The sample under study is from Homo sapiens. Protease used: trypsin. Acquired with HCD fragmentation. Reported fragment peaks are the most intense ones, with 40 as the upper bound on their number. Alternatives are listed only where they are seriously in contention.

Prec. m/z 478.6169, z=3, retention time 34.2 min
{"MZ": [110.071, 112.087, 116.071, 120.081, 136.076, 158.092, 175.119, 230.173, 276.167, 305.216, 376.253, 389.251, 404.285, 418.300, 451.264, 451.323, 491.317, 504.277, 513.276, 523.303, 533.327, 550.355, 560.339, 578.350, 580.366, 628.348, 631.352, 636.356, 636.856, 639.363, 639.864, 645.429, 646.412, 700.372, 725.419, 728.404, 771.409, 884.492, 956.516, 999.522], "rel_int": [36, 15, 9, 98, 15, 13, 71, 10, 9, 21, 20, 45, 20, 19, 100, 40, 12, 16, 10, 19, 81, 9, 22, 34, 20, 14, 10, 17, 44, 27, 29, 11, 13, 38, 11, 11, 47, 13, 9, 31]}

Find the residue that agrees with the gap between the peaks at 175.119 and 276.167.
That is a gap of 101.048, so it matches threonine (T) (residue mass 101.048).

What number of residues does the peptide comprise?
The peptide has 10 residues.

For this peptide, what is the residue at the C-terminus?
Residue: arginine (R).

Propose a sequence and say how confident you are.
[TMTpro]-LDIAGRDITR
Confidence in the match: 0.99
Lower-ranked matches: n/a

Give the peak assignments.
imm(R-17)	112.087
y1-17	158.092
y1	175.119
y2	276.167
tag ion	305.216
y3	389.251
b1	418.300
y8^2	451.264
y4	504.277
b7^2	523.303
b2	533.327
b3	646.412
y6-17	700.372
y7-17	771.409
y8-17	884.492
y9-17	999.522

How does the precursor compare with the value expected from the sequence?
Compared with the calculated m/z (478.6180), the error amounts to -2.4 ppm.